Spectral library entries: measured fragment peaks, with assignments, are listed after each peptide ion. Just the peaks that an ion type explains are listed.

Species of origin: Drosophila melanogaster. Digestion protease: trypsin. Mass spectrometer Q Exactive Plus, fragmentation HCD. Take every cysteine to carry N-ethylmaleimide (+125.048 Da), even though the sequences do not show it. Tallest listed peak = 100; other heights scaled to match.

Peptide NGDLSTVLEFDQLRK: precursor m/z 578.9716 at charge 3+
120.081 79 Imm-F
129.102 23 y1-H2O
144.077 17 a2
147.113 19 y1
172.072 60 b2
173.128 22 int(LS-CO)
201.123 34 int(LS)
270.072 19 b3-NH3
287.099 34 b3
524.792 41 y8^2
544.355 23 y4
573.299 15 precursor-NH3^3
574.329 27 y9^2
624.851 60 y10^2
659.385 27 y5
668.367 100 y11^2
724.909 41 y12^2
806.451 55 y6
810.933 17 y14^2
811.433 23 y14^2 iso1
935.492 50 y7
1048.579 75 y8
1147.646 14 y9
Confidence in the match: 99%

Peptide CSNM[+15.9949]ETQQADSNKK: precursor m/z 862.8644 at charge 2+
129.102 13 y1-H2O
130.086 6 y1-NH3
147.113 10 y1
275.207 5 y2
316.096 5 b2
430.139 12 b3
476.282 28 y4
577.175 29 b4
591.310 15 y5
662.349 25 y6
689.195 6 b5-NH3
706.217 10 b5
773.380 10 y7-NH3
789.258 5 b6-H2O
790.402 18 y7
807.264 8 b6
830.864 100 precursor-CH4SO^2
853.858 11 precursor-H2O^2
854.355 26 precursor-NH3^2
918.463 11 y8
1019.512 15 y9
1148.557 8 y10
Confidence in the match: 99%